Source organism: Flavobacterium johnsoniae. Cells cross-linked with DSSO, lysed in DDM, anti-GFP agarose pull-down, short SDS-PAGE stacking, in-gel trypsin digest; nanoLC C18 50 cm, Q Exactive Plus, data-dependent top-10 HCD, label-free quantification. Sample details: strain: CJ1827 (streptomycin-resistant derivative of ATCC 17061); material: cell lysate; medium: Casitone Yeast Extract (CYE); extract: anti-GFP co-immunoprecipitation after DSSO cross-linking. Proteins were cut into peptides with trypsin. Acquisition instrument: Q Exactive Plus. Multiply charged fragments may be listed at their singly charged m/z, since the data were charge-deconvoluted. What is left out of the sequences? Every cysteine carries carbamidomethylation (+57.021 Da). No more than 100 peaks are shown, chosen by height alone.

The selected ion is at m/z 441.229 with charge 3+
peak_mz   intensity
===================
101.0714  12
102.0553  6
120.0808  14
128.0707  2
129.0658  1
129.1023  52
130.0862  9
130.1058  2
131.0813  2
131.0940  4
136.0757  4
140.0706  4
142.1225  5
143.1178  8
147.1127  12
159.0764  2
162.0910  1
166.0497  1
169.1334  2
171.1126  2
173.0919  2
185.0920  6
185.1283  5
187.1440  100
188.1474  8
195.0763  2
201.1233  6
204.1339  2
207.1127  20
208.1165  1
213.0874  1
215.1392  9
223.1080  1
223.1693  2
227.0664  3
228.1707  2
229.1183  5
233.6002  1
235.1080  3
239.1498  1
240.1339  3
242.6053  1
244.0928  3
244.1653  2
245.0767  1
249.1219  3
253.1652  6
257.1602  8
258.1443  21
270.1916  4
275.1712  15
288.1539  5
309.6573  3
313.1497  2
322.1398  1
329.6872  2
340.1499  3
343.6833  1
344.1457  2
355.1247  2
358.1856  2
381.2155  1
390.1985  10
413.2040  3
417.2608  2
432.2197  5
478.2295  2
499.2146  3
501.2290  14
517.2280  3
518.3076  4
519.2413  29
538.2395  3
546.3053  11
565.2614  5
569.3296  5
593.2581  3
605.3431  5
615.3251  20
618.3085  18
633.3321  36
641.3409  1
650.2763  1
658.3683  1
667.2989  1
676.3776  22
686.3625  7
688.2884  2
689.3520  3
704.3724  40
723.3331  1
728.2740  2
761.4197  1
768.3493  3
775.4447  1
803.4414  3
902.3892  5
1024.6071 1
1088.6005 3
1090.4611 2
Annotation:
* 101.0714 = imm(Q)
* 102.0553 = imm(E)
* 120.0808 = imm(F)
* 129.1023 = y1-H2O+
* 130.0862 = y1-NH3+
* 130.1058 = y1-H2O+ isotope
* 131.0813 = SA-CO internal
* 143.1178 = AV-CO internal
* 147.1127 = y1+
* 159.0764 = SA internal
* 171.1126 = AV internal
* 201.1233 = VE-CO internal
* 227.0664 = ED-H2O internal
* 229.1183 = VE internal
* 244.0928 = DQ internal
* 245.0767 = ED internal
* 253.1652 = b2-NH3+
* 257.1602 = y2-H2O+
* 258.1443 = y2-NH3+
* 270.1916 = b2+
* 275.1712 = y2+
* 309.6573 = y5++
* 343.6833 = b6-H2O++
* 344.1457 = VED internal
* 390.1985 = y3+
* 417.2608 = b3+
* 501.2290 = y4-H2O+
* 518.3076 = a4+
* 519.2413 = y4+
* 546.3053 = b4+
* 605.3431 = a5+
* 615.3251 = b5-H2O+
* 618.3085 = y5+
* 633.3321 = b5+
* 676.3776 = a6+
* 686.3625 = b6-H2O+
* 689.3520 = y6+
* 704.3724 = b6+
* 775.4447 = a7+
* 803.4414 = b7+
Candidates, best first:
1. LRFESAVEDQK, probability 99%
Intensity explained: 61%
Backbone bonds with an ion: 9 of 10
Protein: Flagellin biosynthesis protein FlgD (BKM63_19675, A0A1J7CKK8)
Protein positions: 117-127
Order not shown by the fragments: L1-R2